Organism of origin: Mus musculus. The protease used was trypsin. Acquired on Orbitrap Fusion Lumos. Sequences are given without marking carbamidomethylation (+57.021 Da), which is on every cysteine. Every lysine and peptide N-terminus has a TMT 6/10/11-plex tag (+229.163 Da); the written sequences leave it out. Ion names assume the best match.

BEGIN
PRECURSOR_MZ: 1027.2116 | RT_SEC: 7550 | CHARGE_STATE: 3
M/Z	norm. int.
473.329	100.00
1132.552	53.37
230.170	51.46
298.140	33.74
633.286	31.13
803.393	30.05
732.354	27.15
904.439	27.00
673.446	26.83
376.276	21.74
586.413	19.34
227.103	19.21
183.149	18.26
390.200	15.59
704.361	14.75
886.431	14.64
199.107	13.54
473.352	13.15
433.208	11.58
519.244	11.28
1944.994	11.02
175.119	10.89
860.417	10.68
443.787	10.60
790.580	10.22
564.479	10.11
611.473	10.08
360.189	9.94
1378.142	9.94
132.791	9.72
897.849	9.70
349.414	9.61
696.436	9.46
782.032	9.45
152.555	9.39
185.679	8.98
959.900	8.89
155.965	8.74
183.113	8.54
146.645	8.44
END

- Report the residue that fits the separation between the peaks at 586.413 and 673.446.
  Gap of 87.033 observed, consistent with residue mass 87.032 for serine (S).

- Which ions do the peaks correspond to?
  internal TP 199.107 | internal PE 227.103 | cleaved tag 230.170 | internal PEA 298.140 | y1 376.276 | b1 390.200 | y2 473.329 | b2 519.244 | y3 586.413 | b3 633.286 | y4 673.446 | a4 704.361 | b4 732.354 | b5 803.393 | b6-H2O 886.431 | b6 904.439 | b8 1132.552

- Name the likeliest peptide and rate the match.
  CENVATLDPINFETPEAYISLPK (high, 99%)